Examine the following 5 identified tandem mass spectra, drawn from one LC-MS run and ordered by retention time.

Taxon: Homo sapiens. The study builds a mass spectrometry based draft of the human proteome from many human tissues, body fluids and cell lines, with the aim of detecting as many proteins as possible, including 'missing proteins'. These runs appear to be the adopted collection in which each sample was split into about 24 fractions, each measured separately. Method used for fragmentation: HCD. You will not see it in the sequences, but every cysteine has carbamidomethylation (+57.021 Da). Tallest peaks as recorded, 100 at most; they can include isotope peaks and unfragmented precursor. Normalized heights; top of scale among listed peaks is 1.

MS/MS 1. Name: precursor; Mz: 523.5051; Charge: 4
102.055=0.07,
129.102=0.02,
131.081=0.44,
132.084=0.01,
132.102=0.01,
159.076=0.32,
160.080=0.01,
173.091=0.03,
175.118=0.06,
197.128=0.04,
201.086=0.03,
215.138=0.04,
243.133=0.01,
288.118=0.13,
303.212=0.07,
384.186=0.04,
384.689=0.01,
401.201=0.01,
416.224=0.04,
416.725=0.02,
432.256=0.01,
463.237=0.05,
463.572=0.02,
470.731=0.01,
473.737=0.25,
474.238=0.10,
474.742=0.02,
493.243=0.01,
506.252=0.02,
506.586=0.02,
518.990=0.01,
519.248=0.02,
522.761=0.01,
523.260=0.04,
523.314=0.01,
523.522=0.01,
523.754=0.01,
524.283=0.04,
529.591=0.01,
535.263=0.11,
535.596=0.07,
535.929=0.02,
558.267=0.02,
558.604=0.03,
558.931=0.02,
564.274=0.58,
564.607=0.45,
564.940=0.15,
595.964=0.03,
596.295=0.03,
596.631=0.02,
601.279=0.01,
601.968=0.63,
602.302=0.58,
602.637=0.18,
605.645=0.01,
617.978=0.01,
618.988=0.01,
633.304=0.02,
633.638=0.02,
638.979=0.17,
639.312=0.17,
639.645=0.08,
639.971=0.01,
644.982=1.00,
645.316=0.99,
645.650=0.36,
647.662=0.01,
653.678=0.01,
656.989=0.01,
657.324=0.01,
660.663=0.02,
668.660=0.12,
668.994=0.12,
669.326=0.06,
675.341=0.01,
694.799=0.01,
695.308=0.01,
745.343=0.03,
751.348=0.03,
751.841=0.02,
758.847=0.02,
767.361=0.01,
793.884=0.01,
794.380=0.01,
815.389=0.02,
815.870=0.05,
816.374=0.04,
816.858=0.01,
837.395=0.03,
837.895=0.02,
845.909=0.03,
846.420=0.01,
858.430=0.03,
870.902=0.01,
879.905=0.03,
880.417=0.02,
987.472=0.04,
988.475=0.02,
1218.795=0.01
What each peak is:
175.118 → y1
303.212 → y2
432.256 → y3
675.341 → y5
416.224 → y6 2+
473.737 → y7 2+
463.237 → y11 3+
506.252 → y12 3+
535.263 → y13 3+
845.909 → y14 2+
564.274 → y14 3+
601.968 → y15 3+
644.982 → y16 3+
668.660 → y17 3+
159.076 → b2
288.118 → b3
401.201 → b4
793.884 → y13-NH3 2+
837.395 → y14-NH3 2+
131.081 → a2
519.248 → p-NH3 4+
173.091 → int AE-CO
201.086 → int AE
215.138 → int EL-CO
243.133 → int EL
102.055 → immonium E
132.084 → a2 13C
160.080 → b2 13C
416.725 → y6 2+ 13C
463.572 → y11 3+ 13C
474.238 → y7 2+ 13C
474.742 → y7 2+ 13C2
506.586 → y12 3+ 13C
535.596 → y13 3+ 13C
535.929 → y13 3+ 13C2
564.607 → y14 3+ 13C
564.940 → y14 3+ 13C2
602.302 → y15 3+ 13C
602.637 → y15 3+ 13C2
645.316 → y16 3+ 13C
645.650 → y16 3+ 13C2
668.994 → y17 3+ 13C
669.326 → y17 3+ 13C2
794.380 → y13-NH3 2+ 13C
837.895 → y14-NH3 2+ 13C
Ranking: {"SAELSSEGIRDDRNEEKR": "99%"}
Modifications: none
Formula: C82H139N29O35
Precursor error: -3.6 ppm
Share of listed intensity explained: 84%
Protein match: Ezrin (EZR, P15311)
Species: Homo sapiens

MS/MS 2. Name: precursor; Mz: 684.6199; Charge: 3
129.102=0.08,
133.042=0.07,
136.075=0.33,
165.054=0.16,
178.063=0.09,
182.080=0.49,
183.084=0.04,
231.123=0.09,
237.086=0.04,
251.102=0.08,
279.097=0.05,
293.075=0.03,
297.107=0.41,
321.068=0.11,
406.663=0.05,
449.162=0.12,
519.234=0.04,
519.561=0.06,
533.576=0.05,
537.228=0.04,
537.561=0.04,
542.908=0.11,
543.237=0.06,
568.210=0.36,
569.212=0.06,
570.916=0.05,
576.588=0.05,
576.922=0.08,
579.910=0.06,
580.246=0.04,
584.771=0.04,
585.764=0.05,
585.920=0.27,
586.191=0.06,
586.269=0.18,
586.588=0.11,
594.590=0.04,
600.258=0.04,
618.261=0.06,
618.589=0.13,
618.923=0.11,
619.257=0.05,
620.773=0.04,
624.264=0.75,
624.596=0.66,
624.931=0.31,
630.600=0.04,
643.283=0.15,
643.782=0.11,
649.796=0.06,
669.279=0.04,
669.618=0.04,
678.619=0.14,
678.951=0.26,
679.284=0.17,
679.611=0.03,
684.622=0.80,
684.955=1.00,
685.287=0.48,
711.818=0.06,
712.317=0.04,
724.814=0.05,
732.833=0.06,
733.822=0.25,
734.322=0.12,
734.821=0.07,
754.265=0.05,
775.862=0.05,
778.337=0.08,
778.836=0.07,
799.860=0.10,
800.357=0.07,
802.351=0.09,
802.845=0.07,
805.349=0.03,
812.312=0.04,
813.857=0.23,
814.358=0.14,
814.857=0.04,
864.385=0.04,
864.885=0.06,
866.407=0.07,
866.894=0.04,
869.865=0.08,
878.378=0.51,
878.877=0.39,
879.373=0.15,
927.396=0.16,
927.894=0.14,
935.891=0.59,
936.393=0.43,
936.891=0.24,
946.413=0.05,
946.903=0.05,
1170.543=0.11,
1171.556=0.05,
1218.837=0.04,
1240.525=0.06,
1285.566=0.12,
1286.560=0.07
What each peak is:
182.080 → y1
297.107 → y2
754.265 → y6
620.773 → y10 2+
733.822 → y12 2+
802.351 → y13 2+
946.413 → y15 2+
321.068 → b2
449.162 → b3
812.312 → b6
406.663 → b6 2+
649.796 → b10 2+
778.337 → b12 2+
813.857 → b13 2+
878.378 → b14 2+
935.891 → b15 2+
279.097 → y2-H2O
724.814 → y12-H2O 2+
568.210 → b4-H2O
805.349 → b13-NH3 2+
869.865 → b14-NH3 2+
133.042 → a1
293.075 → a2
678.619 → p-H2O 3+
678.951 → p-NH3 3+
684.622 → p 3+
136.075 → immonium Y
183.084 → y1 13C
569.212 → b4-H2O 13C
679.284 → p-NH3 3+ 13C
684.955 → p 3+ 13C
685.287 → p 3+ 13C2
734.322 → y12 2+ 13C
734.821 → y12 2+ 13C2
778.836 → b12 2+ 13C
814.358 → b13 2+ 13C
814.857 → b13 2+ 13C2
878.877 → b14 2+ 13C
879.373 → b14 2+ 13C2
936.393 → b15 2+ 13C
936.891 → b15 2+ 13C2
Ranking: {"CCKHPEAKRMPCAEDY": "99%"}
Modifications: only the fixed ones
Formula: C83H130N26O27S4
Precursor error: -5.0 ppm
Share of listed intensity explained: 60%
Protein match: Albumin (ALB, P02768)
Species: Homo sapiens

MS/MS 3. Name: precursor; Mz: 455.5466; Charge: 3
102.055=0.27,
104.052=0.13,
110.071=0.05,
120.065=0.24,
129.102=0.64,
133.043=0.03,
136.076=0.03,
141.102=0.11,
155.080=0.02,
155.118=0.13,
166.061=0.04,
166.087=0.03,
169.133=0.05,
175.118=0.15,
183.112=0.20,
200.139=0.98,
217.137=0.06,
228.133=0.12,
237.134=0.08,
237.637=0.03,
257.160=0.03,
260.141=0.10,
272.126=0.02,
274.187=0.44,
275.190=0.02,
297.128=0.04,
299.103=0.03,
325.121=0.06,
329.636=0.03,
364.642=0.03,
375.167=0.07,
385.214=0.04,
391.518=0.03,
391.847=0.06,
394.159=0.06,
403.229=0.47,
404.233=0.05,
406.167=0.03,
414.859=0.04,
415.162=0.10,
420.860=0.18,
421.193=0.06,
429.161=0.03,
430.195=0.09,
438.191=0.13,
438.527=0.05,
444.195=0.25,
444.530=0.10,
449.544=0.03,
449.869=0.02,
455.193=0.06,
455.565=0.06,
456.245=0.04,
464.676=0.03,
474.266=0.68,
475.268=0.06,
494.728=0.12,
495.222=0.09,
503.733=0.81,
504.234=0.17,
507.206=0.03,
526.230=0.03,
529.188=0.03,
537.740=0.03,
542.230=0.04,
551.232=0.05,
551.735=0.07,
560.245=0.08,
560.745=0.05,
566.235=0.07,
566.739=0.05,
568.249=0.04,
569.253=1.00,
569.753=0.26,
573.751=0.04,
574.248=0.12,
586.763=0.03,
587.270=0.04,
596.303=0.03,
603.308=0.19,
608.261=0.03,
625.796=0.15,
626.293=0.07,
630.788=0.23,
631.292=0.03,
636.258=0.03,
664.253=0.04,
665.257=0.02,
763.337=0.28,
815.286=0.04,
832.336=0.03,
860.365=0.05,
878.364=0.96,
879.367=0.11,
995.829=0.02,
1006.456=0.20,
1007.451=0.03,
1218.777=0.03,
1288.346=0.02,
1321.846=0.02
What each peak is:
175.118 → y1
274.187 → y2
403.229 → y3
474.266 → y4
603.308 → y5
763.337 → y6
878.364 → y7
1006.456 → y8
503.733 → y8 2+
569.253 → y9 2+
625.796 → y10 2+
228.133 → b2
257.160 → y2-NH3
385.214 → y3-H2O
494.728 → y8-H2O 2+
495.222 → y8-NH3 2+
560.245 → y9-H2O 2+
200.139 → a2
449.544 → p-H2O 3+
449.869 → p-NH3 3+
260.141 → int MK
375.167 → int MKD
102.055 → immonium E
104.052 → immonium M
133.043 → immonium C(cam)
275.190 → y2 13C
404.233 → y3 13C
475.268 → y4 13C
504.234 → y8 2+ 13C
560.745 → y9-H2O 2+ 13C
569.753 → y9 2+ 13C
626.293 → y10 2+ 13C
879.367 → y7 13C
1007.451 → y8 13C
Ranking: {"NLMKDCEAEVR": "99%"}
Modifications: only the fixed ones
Formula: C54H93N17O20S2
Precursor error: -3.3 ppm
Share of listed intensity explained: 64%
Protein match: Serine/threonine-protein phosphatase 2A 65 kDa regulatory subunit A alpha isoform (PPP2R1A, P30153)
Species: Homo sapiens

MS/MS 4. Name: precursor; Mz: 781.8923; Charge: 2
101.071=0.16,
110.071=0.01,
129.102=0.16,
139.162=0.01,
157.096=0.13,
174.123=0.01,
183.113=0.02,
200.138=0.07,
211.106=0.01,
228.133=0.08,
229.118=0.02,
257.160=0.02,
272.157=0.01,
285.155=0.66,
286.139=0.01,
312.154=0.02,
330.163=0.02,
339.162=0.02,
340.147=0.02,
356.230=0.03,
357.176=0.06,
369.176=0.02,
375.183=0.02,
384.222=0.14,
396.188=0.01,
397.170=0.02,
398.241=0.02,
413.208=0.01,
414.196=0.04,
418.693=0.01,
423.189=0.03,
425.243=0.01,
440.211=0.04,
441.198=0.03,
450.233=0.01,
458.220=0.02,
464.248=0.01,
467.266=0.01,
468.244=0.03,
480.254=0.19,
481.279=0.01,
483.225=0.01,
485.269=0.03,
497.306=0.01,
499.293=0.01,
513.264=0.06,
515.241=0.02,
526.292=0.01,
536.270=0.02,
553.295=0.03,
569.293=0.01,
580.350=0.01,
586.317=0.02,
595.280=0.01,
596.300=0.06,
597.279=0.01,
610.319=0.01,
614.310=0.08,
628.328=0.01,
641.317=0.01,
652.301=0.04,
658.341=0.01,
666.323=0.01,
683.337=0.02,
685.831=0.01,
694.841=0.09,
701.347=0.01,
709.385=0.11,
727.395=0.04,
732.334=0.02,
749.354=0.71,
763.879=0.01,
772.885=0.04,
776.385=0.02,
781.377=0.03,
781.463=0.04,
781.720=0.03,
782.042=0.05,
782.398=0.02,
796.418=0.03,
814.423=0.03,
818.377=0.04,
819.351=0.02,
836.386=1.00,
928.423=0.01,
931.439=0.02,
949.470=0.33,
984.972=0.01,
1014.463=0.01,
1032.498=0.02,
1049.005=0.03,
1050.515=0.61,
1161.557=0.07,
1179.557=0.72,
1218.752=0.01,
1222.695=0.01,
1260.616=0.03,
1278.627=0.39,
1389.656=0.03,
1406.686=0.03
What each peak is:
480.254 → y4
595.280 → y5
652.301 → y6
749.354 → y7
375.183 → y7 2+
836.386 → y8
418.693 → y8 2+
949.470 → y9
1050.515 → y10
1179.557 → y11
1278.627 → y12
1406.686 → y13
157.096 → b2
285.155 → b3
384.222 → b4
513.264 → b5
614.310 → b6
727.395 → b7
814.423 → b8
732.334 → y7-NH3
818.377 → y8-H2O
819.351 → y8-NH3
1032.498 → y10-H2O
1161.557 → y11-H2O
1260.616 → y12-H2O
1389.656 → y13-NH3
694.841 → y13-H2O 2+
596.300 → b6-H2O
597.279 → b6-NH3
709.385 → b7-H2O
796.418 → b8-H2O
129.102 → a2
257.160 → a3
356.230 → a4
485.269 → a5
586.317 → a6
772.885 → p-H2O 2+
200.138 → int VQ-CO
211.106 → int VE-H2O
228.133 → int VQ
229.118 → int VE
312.154 → int VET-H2O
330.163 → int VET
339.162 → int QVE-H2O
357.176 → int QVE
458.220 → int QVET
483.225 → int PGDGR
101.071 → immonium Q
Ranking: {"GVQVETISPGDGRTF": "99%"}
Modifications: none
Formula: C67H107N19O24
Precursor error: -2.3 ppm
Share of listed intensity explained: 88%
Protein match: Peptidyl-prolyl cis-trans isomerase FKBP1A (FKBP1A, P62942)
Species: Homo sapiens

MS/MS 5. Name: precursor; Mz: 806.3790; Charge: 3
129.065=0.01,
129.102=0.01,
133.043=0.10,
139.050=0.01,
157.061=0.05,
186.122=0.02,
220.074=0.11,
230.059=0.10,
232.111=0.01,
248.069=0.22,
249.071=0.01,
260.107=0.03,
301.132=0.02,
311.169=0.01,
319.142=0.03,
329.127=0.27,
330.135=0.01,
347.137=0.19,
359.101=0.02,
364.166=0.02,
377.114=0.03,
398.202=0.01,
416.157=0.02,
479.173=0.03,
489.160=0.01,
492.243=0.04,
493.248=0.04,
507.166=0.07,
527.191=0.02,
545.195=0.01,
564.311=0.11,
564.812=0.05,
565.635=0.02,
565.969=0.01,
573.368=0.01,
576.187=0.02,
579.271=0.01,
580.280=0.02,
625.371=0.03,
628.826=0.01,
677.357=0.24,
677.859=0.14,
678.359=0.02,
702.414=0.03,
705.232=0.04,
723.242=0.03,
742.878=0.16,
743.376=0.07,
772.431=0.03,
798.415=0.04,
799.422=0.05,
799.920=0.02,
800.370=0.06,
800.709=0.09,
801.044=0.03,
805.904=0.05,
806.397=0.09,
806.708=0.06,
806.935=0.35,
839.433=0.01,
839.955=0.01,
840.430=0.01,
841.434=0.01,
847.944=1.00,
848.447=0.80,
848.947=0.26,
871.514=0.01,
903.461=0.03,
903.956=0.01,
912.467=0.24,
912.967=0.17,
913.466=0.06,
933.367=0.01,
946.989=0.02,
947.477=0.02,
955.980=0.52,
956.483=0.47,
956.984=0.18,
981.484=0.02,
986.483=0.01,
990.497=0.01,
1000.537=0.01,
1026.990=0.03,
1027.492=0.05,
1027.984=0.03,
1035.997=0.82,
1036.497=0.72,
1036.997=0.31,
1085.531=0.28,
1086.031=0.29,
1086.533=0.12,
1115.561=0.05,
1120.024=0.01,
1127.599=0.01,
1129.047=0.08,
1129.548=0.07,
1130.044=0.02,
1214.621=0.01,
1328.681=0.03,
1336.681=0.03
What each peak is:
573.368 → y5
702.414 → y6
564.311 → y10 2+
628.826 → y11 2+
677.357 → y12 2+
742.878 → y13 2+
799.422 → y14 2+
847.944 → y15 2+
912.467 → y16 2+
955.980 → y17 2+
1035.997 → y18 2+
1085.531 → y19 2+
1129.047 → y20 2+
248.069 → b2
347.137 → b3
507.166 → b4
723.242 → b6
1336.681 → y12-NH3
839.433 → y15-NH3 2+
903.461 → y16-H2O 2+
947.477 → y17-NH3 2+
1026.990 → y18-H2O 2+
1027.492 → y18-NH3 2+
230.059 → b2-H2O
329.127 → b3-H2O
489.160 → b4-H2O
576.187 → b5-H2O
705.232 → b6-H2O
133.043 → a1
220.074 → a2
319.142 → a3
479.173 → a4
800.370 → p-H2O 3+
232.111 → int VC-CO
260.107 → int VC
359.101 → int CSE-H2O
377.114 → int CSE
249.071 → b2 13C
564.812 → y10 2+ 13C
677.859 → y12 2+ 13C
678.359 → y12 2+ 13C2
743.376 → y13 2+ 13C
799.920 → y14 2+ 13C
800.709 → p-H2O 3+ 13C
801.044 → p-H2O 3+ 13C2
848.447 → y15 2+ 13C
848.947 → y15 2+ 13C2
903.956 → y16-H2O 2+ 13C
912.967 → y16 2+ 13C
913.466 → y16 2+ 13C2
956.483 → y17 2+ 13C
956.984 → y17 2+ 13C2
1027.984 → y18-NH3 2+ 13C
1036.497 → y18 2+ 13C
1036.997 → y18 2+ 13C2
1086.031 → y19 2+ 13C
1086.533 → y19 2+ 13C2
1129.548 → y20 2+ 13C
1130.044 → y20 2+ 13C2
Ranking: {"CSVCSEPIMPEPGRDETVRVV": "99%"}
Modifications: only the fixed ones
Formula: C99H165N29O35S3
Precursor error: -1.4 ppm
Share of listed intensity explained: 88%
Protein match: Zyxin (ZYX, Q15942)
Species: Homo sapiens